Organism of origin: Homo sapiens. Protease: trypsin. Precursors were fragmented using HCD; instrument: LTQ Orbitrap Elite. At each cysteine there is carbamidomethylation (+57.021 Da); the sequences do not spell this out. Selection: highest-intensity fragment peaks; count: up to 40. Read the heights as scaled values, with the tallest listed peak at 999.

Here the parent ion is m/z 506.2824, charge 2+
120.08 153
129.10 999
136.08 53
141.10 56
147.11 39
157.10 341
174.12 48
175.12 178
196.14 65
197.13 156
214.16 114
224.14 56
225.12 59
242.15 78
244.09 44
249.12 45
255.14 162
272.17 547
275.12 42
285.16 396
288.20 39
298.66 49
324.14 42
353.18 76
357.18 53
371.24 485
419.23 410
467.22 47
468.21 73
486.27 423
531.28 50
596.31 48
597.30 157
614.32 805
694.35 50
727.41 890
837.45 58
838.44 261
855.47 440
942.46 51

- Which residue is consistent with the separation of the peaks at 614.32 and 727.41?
  A residue mass of 113.08, that of leucine or isoleucine (L/I), matches the observed gap of 113.09.

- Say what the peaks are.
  {"y1": 175.12, "y2": 272.17, "y3": 371.24, "y4": 486.27, "y5": 614.32, "y6": 727.41, "y7": 855.47, "b2": 157.10, "b3": 285.16, "b8": 837.45, "y2-NH3": 255.14, "y5-H2O": 596.31, "y5-NH3": 597.30, "y5-H2O++": 298.66, "y7-NH3": 838.44, "y7-H2O++": 419.23, "a2": 129.10, "int. VP": 197.13, "int. QL-CO": 214.16, "int. QL": 242.15, "int. QD": 244.09, "int. LQD": 357.18}

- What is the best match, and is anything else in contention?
  GVQLQDVPR
Estimated probability: 99%

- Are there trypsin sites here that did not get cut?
  Count: 0.